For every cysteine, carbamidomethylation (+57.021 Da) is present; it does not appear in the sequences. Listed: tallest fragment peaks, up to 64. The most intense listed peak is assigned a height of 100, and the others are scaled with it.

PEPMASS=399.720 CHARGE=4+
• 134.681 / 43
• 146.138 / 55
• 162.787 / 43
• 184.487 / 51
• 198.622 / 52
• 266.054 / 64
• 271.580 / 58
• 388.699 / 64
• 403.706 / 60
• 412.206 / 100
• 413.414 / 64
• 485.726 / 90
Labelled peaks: b7^2 = 412.206, b8^2 +M[Oxidation] = 485.726
Best match: RLHEETGM[Oxidation]PIVVAK (60%); or none of these (40%)
Precursor neutral mass: 1594.851 Da

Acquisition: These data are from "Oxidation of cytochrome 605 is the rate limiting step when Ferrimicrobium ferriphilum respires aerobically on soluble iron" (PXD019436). The sample is from Ferrimicrobium acidiphilum DSM 19497. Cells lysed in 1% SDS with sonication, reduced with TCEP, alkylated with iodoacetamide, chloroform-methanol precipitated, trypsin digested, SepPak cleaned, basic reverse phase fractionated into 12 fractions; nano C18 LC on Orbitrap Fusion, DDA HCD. Sample conditions: strain: DSM 19497; material: cells. The peptides come from proteins digested with trypsin. Setup: Orbitrap Fusion, HCD.